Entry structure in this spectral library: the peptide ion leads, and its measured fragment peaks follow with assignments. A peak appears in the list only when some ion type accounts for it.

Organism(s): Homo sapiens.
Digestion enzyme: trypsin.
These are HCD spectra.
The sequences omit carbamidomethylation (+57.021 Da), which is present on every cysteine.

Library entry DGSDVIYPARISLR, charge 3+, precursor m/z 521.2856
136.077	9	Imm-Y
145.062	14	a2
158.094	1	y1-NH3
173.057	32	b2
175.073	1	internal-SD-CO
175.120	18	y1
185.057	4	internal-SD-H2O
185.166	5	internal-VI-CO
187.109	7	internal-DV-CO
203.068	5	internal-SD
213.161	3	internal-VI
215.104	5	internal-DV
232.095	8	a3
242.079	17	b3-H2O
249.162	7	internal-IY-CO
260.089	18	b3
277.157	3	internal-IY
284.126	10	internal-SDV-H2O
302.138	5	internal-SDV
328.190	3	internal-DVI
357.107	23	b4-H2O
359.159	3	internal-GSDV
375.117	27	b4
375.238	1	y3
398.249	5	y7-NH3++
406.761	13	y7++
446.192	11	a5
456.175	14	b5-H2O
474.187	12	b5
479.784	3	y8-NH3++
488.293	49	y8++
544.836	100	y9++
569.258	2	b6-H2O
587.271	1	b6
594.371	39	y10++
651.885	29	y11++
686.395	2	y12-H2O++
695.403	10	y12++
698.434	1	y6-NH3
723.916	1	y13++
795.487	12	y7-NH3
812.511	3	y7
958.557	3	y8-NH3
Estimated confidence: firm, 99%

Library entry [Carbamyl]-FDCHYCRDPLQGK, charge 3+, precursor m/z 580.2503
101.071	28	Imm-Q
110.071	45	Imm-H
120.081	100	Imm-F
129.102	70	y1-H2O
130.086	18	y1-NH3
133.043	15	Imm-C(cam)
136.075	18	Imm-Y
147.113	29	y1
163.086	70	a1
186.123	12	y2-H2O
191.081	27	b1
204.134	44	y2
306.107	7	b2
314.181	8	y3-H2O
315.164	14	y3-NH3
332.191	13	y3
339.201	6	internal-PLQ
425.209	7	y10+++
478.550	33	y11+++
487.247	16	y8++
516.893	25	y12+++
542.328	51	y5
568.779	31	y9++
574.576	35	precursor-NH3+++
590.697	12	b8-NH3++
595.231	11	internal-YCRD
599.214	20	b8++
628.794	7	y10-NH3++
637.308	44	y10++
647.738	8	b9++
704.279	10	b10++
717.322	41	y11++
766.315	7	y12-NH3++
766.819	10	y12-NH3++ iso1
768.306	7	b11++
774.837	60	y12++
813.462	10	y7
Estimated confidence: firm, 99%

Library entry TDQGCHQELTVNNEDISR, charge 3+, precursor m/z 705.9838
101.071	7	Imm-Q
102.055	6	Imm-E
110.071	3	Imm-H
173.128	13	internal-TV-CO
175.118	12	y1
189.086	14	a2
199.072	4	b2-H2O
201.123	7	internal-TV
214.119	3	internal-VN
216.099	4	internal-DQ-CO
217.081	25	b2
244.092	8	internal-DQ
262.149	17	y2
375.234	24	y3
470.169	5	b8-NH3++
478.679	12	b8++
490.261	23	y4
526.215	5	b9-H2O++
535.216	6	b9++
576.740	35	b10-H2O++
585.745	15	b10++
601.292	5	y5-H2O
619.298	21	y5
626.279	5	b11-H2O++
733.346	37	y6
830.365	24	y7-NH3
847.390	100	y7
929.430	5	y8-NH3
941.914	15	y16-NH3++
946.453	29	y8
956.339	19	b8
1047.513	30	y9
1069.421	16	b9
1152.461	13	b10-H2O
Estimated confidence: firm, 99%

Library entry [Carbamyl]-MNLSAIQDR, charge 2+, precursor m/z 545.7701
147.059	22	a1
157.134	19	internal-AI-CO
158.093	4	y1-NH3
173.128	3	internal-LS-CO
175.054	41	b1
175.119	38	y1
183.112	2	internal-LS-H2O
185.129	10	internal-AI
200.140	10	internal-NL-CO
201.123	4	internal-LS
228.135	6	internal-NL
242.150	5	internal-IQ
244.093	3	internal-QD
272.070	5	b2-NH3
272.160	3	internal-LSA
273.119	2	y2-NH3
289.097	39	b2
290.146	6	y2
297.156	5	internal-NLS-H2O
315.167	3	internal-NLS
374.186	3	a3
401.179	7	y3-NH3
418.205	14	y3
471.204	4	b4-H2O
531.289	26	y4
602.326	46	y5
671.348	4	y6-H2O
689.358	100	y6
784.436	3	y7-H2O
802.443	26	y7
898.479	3	y8-H2O
899.459	9	y8-NH3
916.486	29	y8
Estimated confidence: firm, 99%